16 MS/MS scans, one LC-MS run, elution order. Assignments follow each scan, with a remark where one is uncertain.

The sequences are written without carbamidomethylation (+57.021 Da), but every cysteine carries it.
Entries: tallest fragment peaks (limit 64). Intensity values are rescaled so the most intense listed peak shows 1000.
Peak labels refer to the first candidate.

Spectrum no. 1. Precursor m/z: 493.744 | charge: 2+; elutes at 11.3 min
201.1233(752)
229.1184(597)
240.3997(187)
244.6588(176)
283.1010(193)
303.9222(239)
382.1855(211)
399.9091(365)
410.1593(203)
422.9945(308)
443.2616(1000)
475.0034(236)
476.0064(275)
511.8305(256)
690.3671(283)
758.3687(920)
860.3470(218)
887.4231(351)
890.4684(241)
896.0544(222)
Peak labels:
- y4+, 443.2616
- y7+ +AED, 758.3687
- y8+ +E, 887.4231
- b2+ +VE, 229.1184
- a2+, 201.1233
Putative peptide: VEAEDPQAK
Estimated confidence: 90%
Mods: none
Elemental formula: C41H67N11O17
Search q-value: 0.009

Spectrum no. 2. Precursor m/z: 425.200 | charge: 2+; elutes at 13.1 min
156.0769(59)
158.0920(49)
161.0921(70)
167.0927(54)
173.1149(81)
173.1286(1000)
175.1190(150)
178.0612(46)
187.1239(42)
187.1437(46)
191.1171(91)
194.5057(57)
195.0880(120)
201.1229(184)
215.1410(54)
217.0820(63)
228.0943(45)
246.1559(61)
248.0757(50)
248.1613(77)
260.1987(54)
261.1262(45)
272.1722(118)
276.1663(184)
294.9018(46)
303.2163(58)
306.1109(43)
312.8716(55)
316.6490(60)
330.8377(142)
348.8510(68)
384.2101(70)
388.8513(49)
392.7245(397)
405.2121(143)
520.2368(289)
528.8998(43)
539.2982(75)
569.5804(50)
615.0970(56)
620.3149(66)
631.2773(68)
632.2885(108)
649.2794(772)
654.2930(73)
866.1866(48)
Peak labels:
- y1+ +R, 175.1190
- y2+ +T, 276.1663
- y3+ +E, 405.2121
- y4+ +D, 520.2368
- y5+ +E, 649.2794
- b2+ +SL, 201.1229
- y1-NH3+, 158.0920
- a2+, 173.1286
Putative peptide: SLEDETR
Estimated confidence: 90%
Mods: none
Elemental formula: C33H56N10O16
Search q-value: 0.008

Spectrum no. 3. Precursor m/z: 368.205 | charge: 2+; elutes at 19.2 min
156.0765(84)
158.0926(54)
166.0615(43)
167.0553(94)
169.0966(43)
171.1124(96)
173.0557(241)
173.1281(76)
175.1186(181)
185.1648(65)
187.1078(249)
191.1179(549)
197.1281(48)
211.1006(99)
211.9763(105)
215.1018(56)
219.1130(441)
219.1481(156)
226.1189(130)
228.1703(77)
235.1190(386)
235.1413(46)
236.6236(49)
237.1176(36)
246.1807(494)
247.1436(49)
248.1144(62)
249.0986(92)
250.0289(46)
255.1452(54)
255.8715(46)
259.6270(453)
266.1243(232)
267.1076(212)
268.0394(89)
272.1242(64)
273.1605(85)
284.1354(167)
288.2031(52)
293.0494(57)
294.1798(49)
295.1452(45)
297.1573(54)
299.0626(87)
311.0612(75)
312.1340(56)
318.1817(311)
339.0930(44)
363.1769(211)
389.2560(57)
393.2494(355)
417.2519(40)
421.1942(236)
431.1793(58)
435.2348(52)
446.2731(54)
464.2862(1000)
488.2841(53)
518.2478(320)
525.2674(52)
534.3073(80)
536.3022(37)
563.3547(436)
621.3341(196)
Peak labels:
- y2+ +VK, 246.1807
- y3+ +F, 393.2494
- y4+ +A, 464.2862
- y5+ +V, 563.3547
- b2+ +GD, 173.0557
- b3+ +V, 272.1242
- y2-H2O+, 228.1703
- y4-H2O+, 446.2731
- int VAF, 318.1817
- int VAFV, 417.2519
Putative peptide: GDVAFVK
Estimated confidence: 50%
Alternative assignments: other 50%

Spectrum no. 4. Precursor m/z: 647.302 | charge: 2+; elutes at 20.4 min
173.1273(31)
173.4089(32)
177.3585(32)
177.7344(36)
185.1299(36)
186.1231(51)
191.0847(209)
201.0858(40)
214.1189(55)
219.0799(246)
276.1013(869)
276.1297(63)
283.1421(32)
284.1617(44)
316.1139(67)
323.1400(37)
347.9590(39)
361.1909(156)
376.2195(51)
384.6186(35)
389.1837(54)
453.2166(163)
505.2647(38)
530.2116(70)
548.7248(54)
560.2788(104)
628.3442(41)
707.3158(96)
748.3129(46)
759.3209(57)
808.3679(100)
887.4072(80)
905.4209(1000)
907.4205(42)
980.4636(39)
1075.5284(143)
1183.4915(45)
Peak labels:
- y3+ +TQK, 376.2195
- y4+ +E, 505.2647
- y6+ +SD, 707.3158
- y7+ +T, 808.3679
- y8+ +P, 905.4209
- y8++, 453.2166
- y10+ +GL, 1075.5284
- b2+ +SM, 219.0799
- b3+ +G, 276.1013
- b4+ +L, 389.1837
- y8-H2O+, 887.4072
- a2+, 191.0847
- a4+, 361.1909
- int PTSDE, 530.2116
Putative peptide: SMGLPTSDETQK
Estimated confidence: 99%
Mods: none
Elemental formula: C52H88N14O22S
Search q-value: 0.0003

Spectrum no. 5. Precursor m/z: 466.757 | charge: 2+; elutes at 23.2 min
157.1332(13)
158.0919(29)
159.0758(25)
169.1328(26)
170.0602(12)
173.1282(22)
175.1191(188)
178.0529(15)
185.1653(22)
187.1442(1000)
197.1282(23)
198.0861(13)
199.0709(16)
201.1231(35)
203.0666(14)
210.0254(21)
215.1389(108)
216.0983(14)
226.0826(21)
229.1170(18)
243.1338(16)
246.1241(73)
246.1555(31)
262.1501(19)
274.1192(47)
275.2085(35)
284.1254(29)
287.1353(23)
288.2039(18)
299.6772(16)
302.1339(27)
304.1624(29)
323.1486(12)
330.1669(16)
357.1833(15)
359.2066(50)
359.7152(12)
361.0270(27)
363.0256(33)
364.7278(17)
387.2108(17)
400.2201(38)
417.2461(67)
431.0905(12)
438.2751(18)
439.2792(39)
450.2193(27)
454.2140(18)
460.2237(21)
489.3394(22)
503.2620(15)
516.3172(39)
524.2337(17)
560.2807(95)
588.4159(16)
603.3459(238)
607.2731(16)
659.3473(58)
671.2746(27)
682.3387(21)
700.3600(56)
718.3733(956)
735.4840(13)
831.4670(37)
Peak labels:
- y1+ +R, 175.1191
- y2+ +E, 304.1624
- y3+ +L, 417.2461
- y4+ +V, 516.3172
- y5+ +S, 603.3459
- y6+ +D, 718.3733
- y7+ +I, 831.4670
- b2+ +TI, 215.1389
- b3+ +D, 330.1669
- y1-NH3+, 158.0919
- y2-NH3+, 287.1353
- y3-NH3+, 400.2201
- y6-H2O+, 700.3600
- b2-H2O+, 197.1282
- a2+, 187.1442
- int ID-CO, 201.1231
- int DS, 203.0666
- int ID, 229.1170
- int LE, 243.1338
- int DSV-H2O, 284.1254
- int DSV, 302.1339
Putative peptide: TIDSVLER
Estimated confidence: 99%
Mods: none
Elemental formula: C39H69N11O15
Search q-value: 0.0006

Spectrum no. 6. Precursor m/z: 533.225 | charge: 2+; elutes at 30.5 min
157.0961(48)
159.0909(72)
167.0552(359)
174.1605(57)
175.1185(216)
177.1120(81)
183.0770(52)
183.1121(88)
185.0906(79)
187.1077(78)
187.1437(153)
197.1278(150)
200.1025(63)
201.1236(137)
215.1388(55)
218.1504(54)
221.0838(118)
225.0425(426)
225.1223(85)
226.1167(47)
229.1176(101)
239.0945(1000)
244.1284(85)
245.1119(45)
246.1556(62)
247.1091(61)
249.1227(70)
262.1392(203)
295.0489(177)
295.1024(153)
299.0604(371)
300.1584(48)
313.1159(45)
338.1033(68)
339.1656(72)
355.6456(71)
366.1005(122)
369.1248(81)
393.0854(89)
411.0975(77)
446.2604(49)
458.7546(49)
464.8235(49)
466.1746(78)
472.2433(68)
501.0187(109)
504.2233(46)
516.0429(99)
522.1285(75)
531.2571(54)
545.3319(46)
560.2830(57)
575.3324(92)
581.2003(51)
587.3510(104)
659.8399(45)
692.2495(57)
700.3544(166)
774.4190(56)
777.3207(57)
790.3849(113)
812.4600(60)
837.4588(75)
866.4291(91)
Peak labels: nothing assigned
Putative peptide: unassigned

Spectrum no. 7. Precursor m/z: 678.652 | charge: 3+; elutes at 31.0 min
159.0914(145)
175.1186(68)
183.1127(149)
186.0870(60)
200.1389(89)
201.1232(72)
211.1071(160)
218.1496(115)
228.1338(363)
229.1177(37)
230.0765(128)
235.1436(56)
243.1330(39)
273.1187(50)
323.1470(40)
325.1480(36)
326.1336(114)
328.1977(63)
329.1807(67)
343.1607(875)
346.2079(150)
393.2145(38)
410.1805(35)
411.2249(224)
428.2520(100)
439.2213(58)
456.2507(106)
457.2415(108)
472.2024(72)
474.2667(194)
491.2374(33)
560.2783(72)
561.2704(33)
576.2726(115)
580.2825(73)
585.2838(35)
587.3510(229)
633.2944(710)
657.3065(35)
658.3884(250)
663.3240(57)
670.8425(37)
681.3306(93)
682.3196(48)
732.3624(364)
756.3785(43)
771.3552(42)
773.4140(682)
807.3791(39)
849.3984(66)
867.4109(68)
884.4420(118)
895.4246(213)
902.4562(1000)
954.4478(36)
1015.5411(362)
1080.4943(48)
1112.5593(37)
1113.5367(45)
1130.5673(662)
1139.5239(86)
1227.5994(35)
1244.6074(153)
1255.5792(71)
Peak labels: nothing assigned
Putative peptide: not identified
Part of the spectrum fits: LNDLEDALQQAK/2 at m/z 679.35, with y2+ 218.1496, b2+ 228.1338, b3+ 343.1607, y3+ 346.2079, y4+ 474.2667, b5+ 585.2838, y5+ 587.3510, y6+ 658.3884, b7+ 771.3552, y7+ 773.4140, b8+ 884.4420, y8+ 902.4562, y9+ 1015.5411, y10+ 1130.5673, y11+ 1244.6074

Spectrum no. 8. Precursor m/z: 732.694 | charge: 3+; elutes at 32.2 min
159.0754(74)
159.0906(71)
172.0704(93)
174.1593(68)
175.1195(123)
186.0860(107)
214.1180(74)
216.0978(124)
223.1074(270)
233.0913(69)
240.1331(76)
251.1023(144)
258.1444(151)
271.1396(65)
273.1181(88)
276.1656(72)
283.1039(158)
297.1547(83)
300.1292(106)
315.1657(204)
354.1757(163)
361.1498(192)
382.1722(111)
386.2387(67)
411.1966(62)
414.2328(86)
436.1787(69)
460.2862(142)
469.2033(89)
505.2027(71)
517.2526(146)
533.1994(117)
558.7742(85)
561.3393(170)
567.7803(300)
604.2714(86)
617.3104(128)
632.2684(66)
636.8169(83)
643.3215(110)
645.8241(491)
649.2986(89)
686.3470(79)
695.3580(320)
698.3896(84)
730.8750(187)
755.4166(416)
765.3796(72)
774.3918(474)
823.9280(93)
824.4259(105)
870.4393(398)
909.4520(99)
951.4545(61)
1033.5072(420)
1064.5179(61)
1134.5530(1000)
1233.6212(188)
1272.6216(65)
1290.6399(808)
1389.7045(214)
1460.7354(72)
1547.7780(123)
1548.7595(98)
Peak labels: nothing assigned
Putative peptide: none found

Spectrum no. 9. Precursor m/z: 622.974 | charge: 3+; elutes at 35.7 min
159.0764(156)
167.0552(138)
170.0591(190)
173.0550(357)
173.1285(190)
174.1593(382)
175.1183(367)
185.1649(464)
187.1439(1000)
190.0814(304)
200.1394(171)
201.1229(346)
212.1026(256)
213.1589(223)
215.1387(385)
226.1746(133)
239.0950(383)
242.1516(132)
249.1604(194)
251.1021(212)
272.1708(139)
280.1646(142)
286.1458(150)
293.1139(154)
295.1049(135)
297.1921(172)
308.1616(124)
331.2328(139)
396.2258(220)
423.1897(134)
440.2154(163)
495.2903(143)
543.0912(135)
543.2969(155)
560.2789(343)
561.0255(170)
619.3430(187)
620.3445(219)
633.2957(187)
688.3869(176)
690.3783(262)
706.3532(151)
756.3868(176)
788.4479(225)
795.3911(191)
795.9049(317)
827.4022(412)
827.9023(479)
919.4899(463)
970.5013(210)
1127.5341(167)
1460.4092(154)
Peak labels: nothing assigned
Putative peptide: unknown

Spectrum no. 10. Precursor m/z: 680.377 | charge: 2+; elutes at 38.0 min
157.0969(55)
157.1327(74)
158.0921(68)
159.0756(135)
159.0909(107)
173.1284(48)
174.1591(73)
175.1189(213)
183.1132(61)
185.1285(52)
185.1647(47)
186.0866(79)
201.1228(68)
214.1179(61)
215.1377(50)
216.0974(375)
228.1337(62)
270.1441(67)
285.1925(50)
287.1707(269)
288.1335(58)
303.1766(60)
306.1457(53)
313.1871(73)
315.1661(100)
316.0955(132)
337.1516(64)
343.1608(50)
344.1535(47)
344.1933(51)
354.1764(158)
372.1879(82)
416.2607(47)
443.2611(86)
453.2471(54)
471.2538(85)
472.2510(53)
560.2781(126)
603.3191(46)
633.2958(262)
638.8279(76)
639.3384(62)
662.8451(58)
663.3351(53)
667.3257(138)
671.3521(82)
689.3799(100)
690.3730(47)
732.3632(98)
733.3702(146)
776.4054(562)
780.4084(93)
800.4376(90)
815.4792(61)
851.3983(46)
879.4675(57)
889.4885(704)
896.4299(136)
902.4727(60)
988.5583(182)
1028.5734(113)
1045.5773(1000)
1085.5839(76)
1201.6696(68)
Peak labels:
- y1+ +R, 175.1189
- y2+ +Q, 303.1766
- y3+ +I, 416.2607
- y5+ +CI, 689.3799
- y6+ +S, 776.4054
- y7+ +I, 889.4885
- y8+ +V, 988.5583
- y9+ +G, 1045.5773
- y11+ +GV, 1201.6696
- b2+ +SA, 159.0756
- b3+ +G, 216.0974
- b4+ +V, 315.1661
- b5+ +G, 372.1879
- b6+ +V, 471.2538
- y1-NH3+, 158.0921
- b5-H2O+, 354.1764
- b6-H2O+, 453.2471
- a4+, 287.1707
- a5+, 344.1933
- a6+, 443.2611
- int GV, 157.0969
- int IS-CO, 173.1284
- int IS-H2O, 183.1132
- int IS, 201.1228
- int GVG, 214.1179
- int AGV, 228.1337
- int GVGV, 313.1871
Putative peptide: SAGVGVISCIIQR
Estimated confidence: 99%
Mods: only the fixed ones
Elemental formula: C57H102N18O18S
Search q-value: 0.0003

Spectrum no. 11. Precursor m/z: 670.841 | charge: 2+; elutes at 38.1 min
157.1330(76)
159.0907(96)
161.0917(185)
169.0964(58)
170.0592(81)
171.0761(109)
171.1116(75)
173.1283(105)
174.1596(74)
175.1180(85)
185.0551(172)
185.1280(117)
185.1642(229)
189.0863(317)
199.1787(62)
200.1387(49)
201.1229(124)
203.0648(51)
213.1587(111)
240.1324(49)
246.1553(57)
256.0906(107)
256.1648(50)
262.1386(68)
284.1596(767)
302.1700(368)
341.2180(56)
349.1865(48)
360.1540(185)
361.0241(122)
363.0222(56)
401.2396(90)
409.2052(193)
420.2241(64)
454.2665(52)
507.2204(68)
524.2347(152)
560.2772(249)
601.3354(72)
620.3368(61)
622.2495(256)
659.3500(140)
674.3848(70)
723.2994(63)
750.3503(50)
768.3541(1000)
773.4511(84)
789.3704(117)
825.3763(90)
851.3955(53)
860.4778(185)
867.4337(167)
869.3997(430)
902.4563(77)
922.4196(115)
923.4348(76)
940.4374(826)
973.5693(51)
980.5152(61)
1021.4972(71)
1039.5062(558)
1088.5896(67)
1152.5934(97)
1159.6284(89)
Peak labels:
- y2+ +DK, 262.1386
- y3+ +F, 409.2052
- y4+ +D, 524.2347
- y6+ +PF, 768.3541
- y7+ +T, 869.3997
- y8+ +A, 940.4374
- y9+ +V, 1039.5062
- y10+ +I, 1152.5934
- b2+ +TS, 189.0863
- b3+ +I, 302.1700
- b4+ +V, 401.2396
- y6-H2O+, 750.3503
- y7-H2O+, 851.3955
- y8-H2O+, 922.4196
- y9-H2O+, 1021.4972
- b2-H2O+, 171.0761
- b3-H2O+, 284.1596
- b5-H2O+, 454.2665
- a2+, 161.0917
- int VA, 171.1116
- int SI-CO, 173.1283
- int IV-CO, 185.1642
- int SI, 201.1229
- int IV, 213.1587
- int PFD, 360.1540
- int PFDF, 507.2204
- int PFDFD, 622.2495
Putative peptide: TSIVATPFDFDK
Estimated confidence: 99%
Mods: none
Elemental formula: C62H93N13O20
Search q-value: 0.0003

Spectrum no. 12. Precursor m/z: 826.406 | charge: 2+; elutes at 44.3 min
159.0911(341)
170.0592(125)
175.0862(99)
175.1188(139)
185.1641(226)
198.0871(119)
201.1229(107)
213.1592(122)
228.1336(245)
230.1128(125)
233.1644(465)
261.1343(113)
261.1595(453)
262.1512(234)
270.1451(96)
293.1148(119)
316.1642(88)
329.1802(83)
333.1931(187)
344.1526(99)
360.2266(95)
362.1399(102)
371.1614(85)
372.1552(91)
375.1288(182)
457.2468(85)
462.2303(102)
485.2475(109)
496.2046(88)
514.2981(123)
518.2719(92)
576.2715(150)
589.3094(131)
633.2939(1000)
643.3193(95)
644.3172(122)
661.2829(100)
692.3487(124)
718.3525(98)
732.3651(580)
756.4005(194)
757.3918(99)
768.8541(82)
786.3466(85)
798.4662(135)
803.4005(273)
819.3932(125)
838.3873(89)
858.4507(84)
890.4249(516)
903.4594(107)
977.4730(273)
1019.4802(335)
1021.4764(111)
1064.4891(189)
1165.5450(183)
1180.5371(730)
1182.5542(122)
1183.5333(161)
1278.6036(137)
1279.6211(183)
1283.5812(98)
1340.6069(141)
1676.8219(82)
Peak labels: nothing assigned
Putative peptide: no peptide assigned

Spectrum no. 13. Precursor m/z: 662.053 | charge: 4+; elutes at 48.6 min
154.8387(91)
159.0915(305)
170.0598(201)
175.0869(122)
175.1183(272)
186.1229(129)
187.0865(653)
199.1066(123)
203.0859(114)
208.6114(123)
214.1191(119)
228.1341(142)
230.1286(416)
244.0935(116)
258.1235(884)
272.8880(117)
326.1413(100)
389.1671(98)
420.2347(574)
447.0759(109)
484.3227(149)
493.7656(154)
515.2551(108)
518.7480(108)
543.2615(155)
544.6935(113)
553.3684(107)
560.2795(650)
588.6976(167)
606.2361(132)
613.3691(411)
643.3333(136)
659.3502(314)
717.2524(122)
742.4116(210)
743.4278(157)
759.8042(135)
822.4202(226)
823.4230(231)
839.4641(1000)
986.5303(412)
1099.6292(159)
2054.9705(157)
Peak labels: nothing assigned
Putative peptide: no reliable match

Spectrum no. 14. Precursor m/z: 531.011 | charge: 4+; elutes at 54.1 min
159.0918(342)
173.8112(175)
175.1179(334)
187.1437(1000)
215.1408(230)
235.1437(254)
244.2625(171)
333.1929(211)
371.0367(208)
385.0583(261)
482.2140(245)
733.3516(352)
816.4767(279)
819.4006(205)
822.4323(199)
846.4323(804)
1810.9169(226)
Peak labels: nothing assigned
Putative peptide: no peptide assigned

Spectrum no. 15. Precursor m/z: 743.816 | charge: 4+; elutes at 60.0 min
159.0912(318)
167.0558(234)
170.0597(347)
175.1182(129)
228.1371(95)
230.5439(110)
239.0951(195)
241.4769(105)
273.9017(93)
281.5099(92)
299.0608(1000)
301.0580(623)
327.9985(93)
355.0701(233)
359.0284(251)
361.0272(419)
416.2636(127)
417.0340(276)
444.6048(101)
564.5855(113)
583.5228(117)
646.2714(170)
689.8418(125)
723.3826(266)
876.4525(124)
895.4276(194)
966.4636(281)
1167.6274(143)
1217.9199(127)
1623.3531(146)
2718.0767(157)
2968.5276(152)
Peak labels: nothing assigned
Putative peptide: no peptide assigned

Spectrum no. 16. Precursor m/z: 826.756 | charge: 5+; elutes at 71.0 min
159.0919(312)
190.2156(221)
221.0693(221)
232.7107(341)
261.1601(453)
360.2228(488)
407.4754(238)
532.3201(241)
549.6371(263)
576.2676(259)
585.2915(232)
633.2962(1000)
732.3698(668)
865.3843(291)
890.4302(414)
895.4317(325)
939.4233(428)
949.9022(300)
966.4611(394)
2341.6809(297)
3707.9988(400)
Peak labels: nothing assigned
Putative peptide: no reliable match

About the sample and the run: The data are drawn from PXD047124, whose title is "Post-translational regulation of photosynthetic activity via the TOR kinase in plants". The sample originates from Nicotiana benthamiana. The study asks how TOR kinase regulates the chloroplast ppGpp synthase RSH3. Proteomic runs in Nicotiana benthamiana leaves test proximity labelling of proteins by TurboID-LST8 against a TurboID-YFP control (with or without co-expressed RSH3-GFP, 30 min or 2 h biotin). They also map phosphosites on immunoprecipitated RSH3 N-terminal region-GFP after TOR inhibition with AZD-8055 or a mock control. Recorded for this sample: material: leaf; treatment: biotin labelling; time: 30 min; extract: streptavidin enrichment of biotinylated proteins. The proteins underwent trypsin digestion. Instrument used: Q Exactive. Fragmentation used: HCD.